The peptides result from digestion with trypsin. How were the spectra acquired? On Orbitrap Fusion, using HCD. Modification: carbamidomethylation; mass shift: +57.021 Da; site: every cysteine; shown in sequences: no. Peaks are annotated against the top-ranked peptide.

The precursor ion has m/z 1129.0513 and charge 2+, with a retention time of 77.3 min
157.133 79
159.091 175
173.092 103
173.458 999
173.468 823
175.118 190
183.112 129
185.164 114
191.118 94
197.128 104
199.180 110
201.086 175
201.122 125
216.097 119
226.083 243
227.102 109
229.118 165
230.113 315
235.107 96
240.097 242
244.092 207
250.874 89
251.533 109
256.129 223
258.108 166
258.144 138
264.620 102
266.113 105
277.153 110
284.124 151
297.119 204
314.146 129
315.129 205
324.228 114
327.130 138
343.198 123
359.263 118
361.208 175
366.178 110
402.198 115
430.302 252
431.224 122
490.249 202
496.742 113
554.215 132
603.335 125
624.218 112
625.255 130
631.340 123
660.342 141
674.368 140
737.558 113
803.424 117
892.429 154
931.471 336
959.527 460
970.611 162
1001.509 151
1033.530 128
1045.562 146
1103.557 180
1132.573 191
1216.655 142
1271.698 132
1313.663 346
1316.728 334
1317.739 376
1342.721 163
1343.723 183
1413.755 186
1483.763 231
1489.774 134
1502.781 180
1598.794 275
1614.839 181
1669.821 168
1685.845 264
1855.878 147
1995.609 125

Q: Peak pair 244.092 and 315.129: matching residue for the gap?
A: Delta = 71.037; match: alanine (A) (residue mass 71.037).

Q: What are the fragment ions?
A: 216.10 is a2; 226.08 is b2-H2O; 230.11 is int(SAA); 244.09 is b2; 297.12 is b3-H2O; 314.15 is int(QAN); 315.13 is b3; 343.20 is y3-H2O; 361.21 is y3; 490.25 is y4; 554.22 is b5-H2O; 603.34 is y5; 625.26 is b6-H2O; 674.37 is y6; 931.47 is y8; 1271.70 is y11; 1342.72 is y12; 1343.72 is y12 M+1; 1413.76 is y13; 1483.76 is y14-NH3; 1614.84 is y15; 1685.85 is y16

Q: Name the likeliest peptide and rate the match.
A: ENAEQANSAANLIEQAIEDVK - very high, 99%

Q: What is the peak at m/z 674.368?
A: The annotation at m/z 674.368 is y6, which stands for the last 6 residues (AIEDVK), charge 1+.

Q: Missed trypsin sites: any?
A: Missed sites: 0.

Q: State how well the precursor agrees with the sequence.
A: The mass error is +0.5 ppm, as the calculated m/z is 1129.0508.